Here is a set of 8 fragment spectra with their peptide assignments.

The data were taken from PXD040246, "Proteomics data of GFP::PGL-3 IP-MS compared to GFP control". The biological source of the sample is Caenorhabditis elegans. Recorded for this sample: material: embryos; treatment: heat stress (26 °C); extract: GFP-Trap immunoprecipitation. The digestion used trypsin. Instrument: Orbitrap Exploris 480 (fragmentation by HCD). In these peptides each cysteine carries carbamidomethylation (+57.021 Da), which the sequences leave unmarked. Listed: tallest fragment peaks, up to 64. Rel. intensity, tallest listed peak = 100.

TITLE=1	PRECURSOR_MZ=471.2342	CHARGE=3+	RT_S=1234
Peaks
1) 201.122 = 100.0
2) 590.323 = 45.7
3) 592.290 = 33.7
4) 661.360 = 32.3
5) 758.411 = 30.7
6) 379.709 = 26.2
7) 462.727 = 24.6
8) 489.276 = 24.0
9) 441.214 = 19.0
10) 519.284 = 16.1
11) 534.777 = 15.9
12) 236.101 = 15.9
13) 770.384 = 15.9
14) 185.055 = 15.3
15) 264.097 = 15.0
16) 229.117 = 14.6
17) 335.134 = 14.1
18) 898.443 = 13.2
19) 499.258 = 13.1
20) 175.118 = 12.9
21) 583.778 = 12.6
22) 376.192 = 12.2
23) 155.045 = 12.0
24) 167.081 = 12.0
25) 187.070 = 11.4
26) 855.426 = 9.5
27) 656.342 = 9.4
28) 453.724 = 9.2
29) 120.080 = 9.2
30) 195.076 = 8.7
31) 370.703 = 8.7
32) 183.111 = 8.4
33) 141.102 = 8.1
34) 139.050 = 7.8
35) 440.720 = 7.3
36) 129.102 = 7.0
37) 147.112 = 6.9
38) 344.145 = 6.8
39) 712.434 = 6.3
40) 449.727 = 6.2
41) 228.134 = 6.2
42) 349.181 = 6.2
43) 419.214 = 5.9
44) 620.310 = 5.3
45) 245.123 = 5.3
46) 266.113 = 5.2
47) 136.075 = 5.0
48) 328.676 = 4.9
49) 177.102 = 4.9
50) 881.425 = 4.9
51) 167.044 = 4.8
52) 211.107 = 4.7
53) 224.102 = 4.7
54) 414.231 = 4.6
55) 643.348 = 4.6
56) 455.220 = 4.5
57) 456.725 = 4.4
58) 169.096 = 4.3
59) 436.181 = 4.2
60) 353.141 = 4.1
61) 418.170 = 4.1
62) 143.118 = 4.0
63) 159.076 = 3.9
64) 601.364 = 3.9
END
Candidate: DLDAVQNHGISSR
ID confidence: 0.99
Other contenders: none
Assigned peaks: 175.118 is y1, 349.181 is y3, 519.284 is y5, 656.342 is y6, 328.676 is y6++, 770.384 is y7, 898.443 is y8, 449.727 is y8++, 499.258 is y9++, 534.777 is y10++, 592.290 is y11++, 229.117 is b2, 344.145 is b3, 245.123 is y2-NH3, 440.720 is y8-H2O++, 441.214 is y8-NH3++, 583.778 is y11-NH3++, 211.107 is b2-H2O, 201.122 is a2, 159.076 is int(DA-CO), 187.070 is int(DA), 228.134 is int(VQ)

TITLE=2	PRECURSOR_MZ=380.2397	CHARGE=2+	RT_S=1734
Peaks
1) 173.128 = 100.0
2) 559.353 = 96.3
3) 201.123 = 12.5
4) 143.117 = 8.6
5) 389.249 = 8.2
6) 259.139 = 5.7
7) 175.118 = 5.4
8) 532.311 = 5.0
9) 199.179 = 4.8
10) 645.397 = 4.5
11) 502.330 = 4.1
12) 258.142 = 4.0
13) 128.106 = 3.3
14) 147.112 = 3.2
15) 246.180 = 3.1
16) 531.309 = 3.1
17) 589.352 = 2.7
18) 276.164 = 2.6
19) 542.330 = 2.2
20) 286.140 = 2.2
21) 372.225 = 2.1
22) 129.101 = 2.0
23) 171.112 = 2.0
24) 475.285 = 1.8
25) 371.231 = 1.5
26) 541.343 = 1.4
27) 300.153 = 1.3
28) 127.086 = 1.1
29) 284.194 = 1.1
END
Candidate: SIGLITR
ID confidence: 0.98
Other contenders: none
Assigned peaks: 175.118 is y1, 276.164 is y2, 389.249 is y3, 502.330 is y4, 559.353 is y5, 201.123 is b2, 258.142 is b3, 371.231 is b4, 259.139 is y2-NH3, 372.225 is y3-NH3, 541.343 is y5-H2O, 542.330 is y5-NH3, 173.128 is a2, 143.117 is int(IG-CO), 171.112 is int(IG), 284.194 is int(IGL)

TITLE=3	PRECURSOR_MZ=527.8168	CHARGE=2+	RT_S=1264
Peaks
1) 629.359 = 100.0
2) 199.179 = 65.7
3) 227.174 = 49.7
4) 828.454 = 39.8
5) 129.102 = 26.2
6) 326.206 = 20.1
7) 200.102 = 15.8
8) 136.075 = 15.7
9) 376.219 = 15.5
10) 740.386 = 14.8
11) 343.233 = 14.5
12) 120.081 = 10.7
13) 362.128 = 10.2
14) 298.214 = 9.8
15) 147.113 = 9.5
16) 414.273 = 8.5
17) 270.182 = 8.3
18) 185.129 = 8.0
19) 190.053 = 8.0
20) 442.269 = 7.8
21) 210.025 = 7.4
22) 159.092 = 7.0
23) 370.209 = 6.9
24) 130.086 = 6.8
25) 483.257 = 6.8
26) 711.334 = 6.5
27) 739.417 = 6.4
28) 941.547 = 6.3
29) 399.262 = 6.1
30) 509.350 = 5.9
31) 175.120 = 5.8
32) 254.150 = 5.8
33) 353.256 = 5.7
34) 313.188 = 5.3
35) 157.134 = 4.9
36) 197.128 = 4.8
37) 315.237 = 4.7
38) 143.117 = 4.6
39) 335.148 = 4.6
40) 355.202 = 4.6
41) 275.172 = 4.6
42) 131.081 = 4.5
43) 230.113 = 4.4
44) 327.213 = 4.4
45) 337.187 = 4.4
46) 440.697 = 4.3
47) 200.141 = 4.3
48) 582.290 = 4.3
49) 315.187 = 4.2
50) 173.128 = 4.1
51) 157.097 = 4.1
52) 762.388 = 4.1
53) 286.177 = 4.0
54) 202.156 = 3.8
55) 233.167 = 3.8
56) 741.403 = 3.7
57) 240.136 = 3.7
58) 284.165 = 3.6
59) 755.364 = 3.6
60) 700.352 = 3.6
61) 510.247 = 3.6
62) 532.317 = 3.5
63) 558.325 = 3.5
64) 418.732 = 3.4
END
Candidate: LLAQPGVTQK
ID confidence: 0.99
Other contenders: none
Assigned peaks: 147.113 is y1, 275.172 is y2, 376.219 is y3, 532.317 is y5, 629.359 is y6, 315.187 is y6++, 828.454 is y8, 941.547 is y9, 227.174 is b2, 298.214 is b3, 129.102 is y1-H2O, 130.086 is y1-NH3, 739.417 is y7-H2O, 740.386 is y7-NH3, 370.209 is y7-H2O++, 199.179 is a2, 157.097 is int(GV), 157.134 is int(LA-CO), 185.129 is int(LA), 200.102 is int(AQ), 230.113 is int(TQ), 254.150 is int(PGV), 313.188 is int(LAQ), 483.257 is int(PGVTQ)

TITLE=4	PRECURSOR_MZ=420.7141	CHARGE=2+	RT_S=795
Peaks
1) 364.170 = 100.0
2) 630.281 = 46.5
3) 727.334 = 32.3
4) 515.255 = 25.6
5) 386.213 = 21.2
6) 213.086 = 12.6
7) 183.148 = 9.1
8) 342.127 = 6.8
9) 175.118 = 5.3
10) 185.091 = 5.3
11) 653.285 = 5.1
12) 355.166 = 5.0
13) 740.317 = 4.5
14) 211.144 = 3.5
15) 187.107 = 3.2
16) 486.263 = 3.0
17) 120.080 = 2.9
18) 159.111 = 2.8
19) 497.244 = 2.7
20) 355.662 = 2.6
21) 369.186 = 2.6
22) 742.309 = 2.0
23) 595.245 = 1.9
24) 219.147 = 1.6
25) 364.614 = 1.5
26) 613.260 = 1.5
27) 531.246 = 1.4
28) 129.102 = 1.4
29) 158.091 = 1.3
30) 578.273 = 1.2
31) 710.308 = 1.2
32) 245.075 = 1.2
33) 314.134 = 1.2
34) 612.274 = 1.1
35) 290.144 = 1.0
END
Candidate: LPDEPNR
ID confidence: 0.99
Other contenders: none
Assigned peaks: 175.118 is y1, 386.213 is y3, 515.255 is y4, 630.281 is y5, 727.334 is y6, 364.170 is y6++, 211.144 is b2, 158.091 is y1-NH3, 369.186 is y3-NH3, 497.244 is y4-H2O, 612.274 is y5-H2O, 613.260 is y5-NH3, 710.308 is y6-NH3, 355.166 is y6-H2O++, 183.148 is a2, 185.091 is int(PD-CO), 213.086 is int(PD), 245.075 is int(DE), 342.127 is int(PDE)

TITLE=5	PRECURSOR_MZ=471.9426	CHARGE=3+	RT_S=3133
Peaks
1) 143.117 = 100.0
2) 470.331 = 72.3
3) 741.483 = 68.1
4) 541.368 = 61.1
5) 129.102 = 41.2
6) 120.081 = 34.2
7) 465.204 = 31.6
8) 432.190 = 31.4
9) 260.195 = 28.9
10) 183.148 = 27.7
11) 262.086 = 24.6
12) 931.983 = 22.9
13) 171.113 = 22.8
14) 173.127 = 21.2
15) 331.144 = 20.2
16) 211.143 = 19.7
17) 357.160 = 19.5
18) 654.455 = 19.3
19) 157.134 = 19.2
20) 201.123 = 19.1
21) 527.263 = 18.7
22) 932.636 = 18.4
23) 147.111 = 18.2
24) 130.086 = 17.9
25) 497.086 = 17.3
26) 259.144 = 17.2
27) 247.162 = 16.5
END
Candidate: AVCTLQSLAPILK
ID confidence: 0.99
Other contenders: none
Assigned peaks: 147.111 is y1, 260.195 is y2, 470.331 is y4, 541.368 is y5, 654.455 is y6, 741.483 is y7, 171.113 is b2, 331.144 is b3, 432.190 is b4, 129.102 is y1-H2O, 130.086 is y1-NH3, 527.263 is b5-H2O, 143.117 is a2, 173.127 is int(SL-CO), 183.148 is int(PI-CO), 201.123 is int(SL), 211.143 is int(PI), 262.086 is int(CT)

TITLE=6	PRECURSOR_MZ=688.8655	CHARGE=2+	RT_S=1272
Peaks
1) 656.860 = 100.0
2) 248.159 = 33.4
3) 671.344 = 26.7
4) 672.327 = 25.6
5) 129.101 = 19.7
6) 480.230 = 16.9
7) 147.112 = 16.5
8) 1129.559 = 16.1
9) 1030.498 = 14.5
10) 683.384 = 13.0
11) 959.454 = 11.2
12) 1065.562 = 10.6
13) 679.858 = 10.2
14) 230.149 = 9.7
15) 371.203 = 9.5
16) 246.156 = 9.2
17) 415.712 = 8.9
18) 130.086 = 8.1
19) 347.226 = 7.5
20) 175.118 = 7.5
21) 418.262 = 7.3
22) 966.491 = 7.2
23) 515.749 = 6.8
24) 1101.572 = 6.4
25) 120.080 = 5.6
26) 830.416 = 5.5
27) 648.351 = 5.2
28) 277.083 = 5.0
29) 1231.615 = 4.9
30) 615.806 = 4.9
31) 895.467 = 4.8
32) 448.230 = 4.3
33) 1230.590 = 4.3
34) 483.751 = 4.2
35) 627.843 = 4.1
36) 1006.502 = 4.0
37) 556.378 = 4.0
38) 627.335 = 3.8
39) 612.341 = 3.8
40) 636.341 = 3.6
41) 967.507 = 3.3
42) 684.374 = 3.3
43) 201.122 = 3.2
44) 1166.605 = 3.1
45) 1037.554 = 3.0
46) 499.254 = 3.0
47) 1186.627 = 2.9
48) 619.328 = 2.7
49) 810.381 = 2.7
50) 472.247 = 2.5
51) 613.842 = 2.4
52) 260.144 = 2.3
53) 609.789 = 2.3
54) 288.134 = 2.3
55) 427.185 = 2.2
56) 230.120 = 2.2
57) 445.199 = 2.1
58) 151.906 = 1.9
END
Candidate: RVDQLAM[Oxidation]EAVTK
ID confidence: 0.99
Other contenders: none
Assigned peaks: 147.112 is y1, 248.159 is y2, 347.226 is y3, 418.262 is y4, 371.203 is b3, 499.254 is b4, 612.341 is b5, 683.384 is b6, 830.416 is b7, 415.712 is b7++, 959.454 is b8, 480.230 is b8++, 1030.498 is b9, 515.749 is b9++, 1129.559 is b10, 615.806 is b11++, 129.101 is y1-H2O, 130.086 is y1-NH3, 230.149 is y2-H2O, 966.491 is b9-CH4SO, 1065.562 is b10-CH4SO, 1166.605 is b11-CH4SO, 656.860 is p-CH4SO++, 679.858 is p-H2O++

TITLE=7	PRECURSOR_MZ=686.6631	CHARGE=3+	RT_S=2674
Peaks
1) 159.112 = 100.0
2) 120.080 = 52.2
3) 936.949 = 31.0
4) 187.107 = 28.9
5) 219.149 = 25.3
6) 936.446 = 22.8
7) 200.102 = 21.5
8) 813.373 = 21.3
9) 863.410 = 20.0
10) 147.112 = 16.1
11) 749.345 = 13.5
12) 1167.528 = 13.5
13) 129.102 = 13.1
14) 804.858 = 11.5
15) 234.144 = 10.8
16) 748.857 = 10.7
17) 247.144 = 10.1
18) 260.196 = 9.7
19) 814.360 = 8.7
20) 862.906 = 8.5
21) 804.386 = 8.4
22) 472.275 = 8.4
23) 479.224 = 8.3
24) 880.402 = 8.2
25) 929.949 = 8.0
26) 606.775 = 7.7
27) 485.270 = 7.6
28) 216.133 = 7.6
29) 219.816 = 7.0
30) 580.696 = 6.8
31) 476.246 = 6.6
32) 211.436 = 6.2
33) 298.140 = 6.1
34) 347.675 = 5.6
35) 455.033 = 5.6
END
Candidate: SVFVENSKCDEFNELLK
ID confidence: 0.90
Other contenders: none
Assigned peaks: 147.112 is y1, 260.196 is y2, 1167.528 is y9, 748.857 is y12++, 813.373 is y13++, 862.906 is y14++, 936.446 is y15++, 187.107 is b2, 129.102 is y1-H2O, 804.858 is y13-NH3++, 159.112 is a2, 216.133 is int(SK), 219.149 is int(VF-CO), 247.144 is int(VF), 120.080 is F immonium, 936.949 is y15++ isotope

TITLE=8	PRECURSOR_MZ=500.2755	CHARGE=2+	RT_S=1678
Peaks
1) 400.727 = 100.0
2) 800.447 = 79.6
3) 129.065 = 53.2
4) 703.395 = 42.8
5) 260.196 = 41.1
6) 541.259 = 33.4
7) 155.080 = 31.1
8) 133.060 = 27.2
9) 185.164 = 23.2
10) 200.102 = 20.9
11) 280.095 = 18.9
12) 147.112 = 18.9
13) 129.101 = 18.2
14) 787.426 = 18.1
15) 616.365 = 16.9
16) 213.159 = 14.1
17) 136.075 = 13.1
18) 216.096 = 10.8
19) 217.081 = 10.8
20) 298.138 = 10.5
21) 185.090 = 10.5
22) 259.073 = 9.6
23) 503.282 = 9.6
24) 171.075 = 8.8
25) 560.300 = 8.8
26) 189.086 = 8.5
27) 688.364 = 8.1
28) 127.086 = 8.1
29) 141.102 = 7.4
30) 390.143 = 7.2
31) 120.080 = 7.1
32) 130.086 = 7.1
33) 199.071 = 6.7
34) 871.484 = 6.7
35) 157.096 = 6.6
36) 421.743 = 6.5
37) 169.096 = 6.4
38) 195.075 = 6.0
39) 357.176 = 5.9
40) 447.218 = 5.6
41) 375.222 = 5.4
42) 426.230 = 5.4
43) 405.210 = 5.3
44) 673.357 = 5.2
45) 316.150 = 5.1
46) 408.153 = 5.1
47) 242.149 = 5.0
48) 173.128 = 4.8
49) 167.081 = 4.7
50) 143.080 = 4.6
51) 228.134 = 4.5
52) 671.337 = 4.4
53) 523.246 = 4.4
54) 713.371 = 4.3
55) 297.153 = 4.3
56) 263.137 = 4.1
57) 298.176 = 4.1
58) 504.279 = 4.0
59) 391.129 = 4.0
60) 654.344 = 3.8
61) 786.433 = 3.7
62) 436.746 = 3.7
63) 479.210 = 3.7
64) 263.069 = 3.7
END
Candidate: GAAPSIQDLK
ID confidence: 0.99
Other contenders: none
Assigned peaks: 147.112 is y1, 260.196 is y2, 375.222 is y3, 503.282 is y4, 616.365 is y5, 703.395 is y6, 800.447 is y7, 400.727 is y7++, 871.484 is y8, 129.065 is b2, 200.102 is b3, 297.153 is b4, 129.101 is y1-H2O, 130.086 is y1-NH3, 141.102 is int(AP-CO), 143.080 is int(AA), 157.096 is int(PS-CO), 167.081 is int(PS-H2O), 169.096 is int(AP), 185.090 is int(PS), 242.149 is int(IQ), 298.176 is int(PSI), 357.176 is int(IQD), 426.230 is int(PSIQ), 541.259 is int(PSIQD), 654.344 is int(PSIQDL)